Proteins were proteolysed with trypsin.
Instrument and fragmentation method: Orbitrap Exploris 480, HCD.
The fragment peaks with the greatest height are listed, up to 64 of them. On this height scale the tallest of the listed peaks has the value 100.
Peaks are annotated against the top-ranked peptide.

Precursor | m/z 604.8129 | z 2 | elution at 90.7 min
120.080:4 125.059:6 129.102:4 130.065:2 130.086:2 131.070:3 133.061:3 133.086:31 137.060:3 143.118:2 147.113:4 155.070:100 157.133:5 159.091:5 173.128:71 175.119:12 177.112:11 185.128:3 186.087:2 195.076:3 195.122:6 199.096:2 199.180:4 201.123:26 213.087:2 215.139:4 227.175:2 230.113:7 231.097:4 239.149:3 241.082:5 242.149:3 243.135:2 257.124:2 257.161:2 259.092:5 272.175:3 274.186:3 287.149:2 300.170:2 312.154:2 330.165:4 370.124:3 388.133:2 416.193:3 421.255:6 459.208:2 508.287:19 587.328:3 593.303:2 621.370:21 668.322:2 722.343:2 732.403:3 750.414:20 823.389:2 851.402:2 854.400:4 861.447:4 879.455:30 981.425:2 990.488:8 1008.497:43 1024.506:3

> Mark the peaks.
{"175.12": "y1 +R", "274.19": "y2 +V", "421.26": "y3 +F", "508.29": "y4 +S", "621.37": "y5 +L", "750.41": "y6 +E", "879.46": "y7 +E", "1008.50": "y8 +E", "201.12": "b2 +SL", "330.17": "b3 +E", "459.21": "b4 +E", "257.16": "y2-17", "732.40": "y6-18", "861.45": "y7-18", "990.49": "y8-18", "312.15": "b3-18", "173.13": "a2", "215.14": "internal LE-28", "231.10": "internal EE-28", "241.08": "internal EE-18", "243.14": "internal LE", "259.09": "internal EE", "370.12": "internal EEE-18", "388.13": "internal EEE", "120.08": "immonium F"}

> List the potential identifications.
* SLEEELSFVR - 0.99

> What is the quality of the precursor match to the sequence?
The expected m/z is 604.8115, making the error +2.3 ppm.

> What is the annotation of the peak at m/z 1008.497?
Assignment for m/z 1008.497: y8, i.e. the last 8 residues (EEELSFVR), charge 1+.

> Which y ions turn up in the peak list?
y1, y2, y3, y4, y5, y6, y7 and y8.